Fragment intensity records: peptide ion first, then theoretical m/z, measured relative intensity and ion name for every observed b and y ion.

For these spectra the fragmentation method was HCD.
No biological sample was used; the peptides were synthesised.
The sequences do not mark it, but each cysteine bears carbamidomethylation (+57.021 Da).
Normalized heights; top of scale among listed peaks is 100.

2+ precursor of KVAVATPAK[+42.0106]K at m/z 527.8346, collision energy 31
147.1128 8 (y1)
228.1707 14 (b2)
299.2078 10 (b3)
317.2183 13 (y2)
388.2554 2 (y3)
398.2762 7 (b4)
469.3133 5 (b5)
485.3082 50 (y4)
570.3610 7 (b6)
586.3559 20 (y5)
657.3930 39 (y6)
738.4509 5 (b8)
756.4614 26 (y7)
827.4985 100 (y8)
908.5564 7 (b9)
926.5670 32 (y9)

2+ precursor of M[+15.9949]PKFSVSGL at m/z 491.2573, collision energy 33
132.1019 92 (y1)
189.1234 100 (y2)
245.0954 3 (b2)
276.1554 27 (y3)
353.6833 1 (b6²⁺)
373.1904 8 (b3)
425.7100 4 (b8²⁺)
520.2588 10 (b4)
607.2908 19 (b5)
706.3593 26 (b6)
737.4192 4 (y7)
793.3913 15 (b7)
834.4720 8 (y8)
850.4128 17 (b8)

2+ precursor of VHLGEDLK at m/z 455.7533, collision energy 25
147.1128 13 (y1)
237.1346 78 (b2)
260.1969 71 (y2)
350.2187 24 (b3)
375.2238 4 (y3)
406.2191 86 (y7²⁺)
407.2401 1 (b4)
536.2827 2 (b5)
561.2878 33 (y5)
651.3097 53 (b6)
674.3719 100 (y6)
764.3937 7 (b7)
811.4308 5 (y7)

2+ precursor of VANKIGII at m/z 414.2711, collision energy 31
132.1019 100 (y1)
171.1128 80 (b2)
245.1860 12 (y2)
285.1557 10 (b3)
413.2507 35 (b4)
415.2915 8 (y4)
526.3348 69 (b5)
543.3865 29 (y5)
583.3562 44 (b6)
657.4294 64 (y6)
696.4403 11 (b7)
728.4665 68 (y7)

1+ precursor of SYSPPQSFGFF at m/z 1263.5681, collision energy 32
251.1026 4 (b2)
313.1547 11 (y2)
338.1347 3 (b3)
370.1761 1 (y3)
435.1874 1 (b4)
517.2446 3 (y4)
532.2402 2 (b5)
604.2766 2 (y5)
660.2988 3 (b6)
732.3351 2 (y6)
747.3308 4 (b7)
829.3879 19 (y7)
894.3992 3 (b8)
926.4407 100 (y8)
1013.4727 2 (y9)
1098.4891 1 (b10)

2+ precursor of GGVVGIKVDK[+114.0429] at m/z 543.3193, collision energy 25
115.0502 2 (b2)
214.1186 42 (b3)
261.1557 11 (y1)
313.1870 21 (b4)
370.2085 7 (b5)
376.1827 7 (y2)
436.7636 24 (y7²⁺)
475.2511 4 (y3)
483.2926 6 (b6)
486.2979 34 (y8²⁺)
514.8086 20 (y9²⁺)
603.3461 18 (y4)
710.4559 5 (b8)
716.4301 18 (y5)
773.4516 100 (y6)
825.4828 12 (b9)
872.5200 41 (y7)
971.5884 5 (y8)

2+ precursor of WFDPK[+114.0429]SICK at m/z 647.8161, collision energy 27
147.1128 7 (y1)
307.1435 10 (y2)
334.1550 18 (b2)
420.2275 4 (y3)
423.7287 21 (y6²⁺)
449.1819 18 (b3)
481.2422 10 (y7²⁺)
494.7480 2 (b7²⁺)
507.2596 19 (y4)
554.7764 6 (y8²⁺)
749.3975 4 (y5)
788.3726 2 (b5)
846.4502 100 (y6)
961.4771 100 (y7)
988.4887 3 (b7)
1108.5455 26 (y8)
1148.5193 2 (b8)

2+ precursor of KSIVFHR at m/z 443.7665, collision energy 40
175.1190 100 (y1)
216.1343 5 (b2)
312.1779 13 (y2)
329.2183 9 (b3)
459.2463 29 (y3)
558.3147 42 (y4)
671.3987 34 (y5)
758.4308 84 (y6)

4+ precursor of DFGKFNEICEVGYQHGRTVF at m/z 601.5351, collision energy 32
166.0863 78 (y1)
263.1026 18 (b2)
358.6956 11 (y6²⁺)
419.6901 7 (b7²⁺)
422.7249 4 (y7²⁺)
484.8945 9 (y12³⁺)
504.2565 7 (y8²⁺)
522.3035 4 (y4)
532.7672 36 (y9²⁺)
579.3250 38 (y5)
582.3015 49 (y10²⁺)
595.2875 14 (b5)
646.8228 27 (y11²⁺)
709.3304 14 (b6)
714.3459 21 (y18³⁺)
716.3839 44 (y6)
726.8381 100 (y12²⁺)
783.3801 15 (y13²⁺)
838.3730 69 (b7)
844.4424 17 (y7)
951.4570 9 (b8)
978.4571 9 (y16²⁺)
1064.5272 31 (y9)
1163.5956 10 (y10)

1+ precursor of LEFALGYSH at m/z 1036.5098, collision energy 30
156.0768 79 (y1)
243.1088 86 (y2)
243.1339 37 (b2)
390.2024 44 (b3)
406.1721 38 (y3)
461.2395 40 (b4)
463.1936 100 (y4)
576.2776 50 (y5)
631.3450 13 (b6)
647.3148 27 (y6)
794.3832 36 (y7)
881.4404 7 (b8)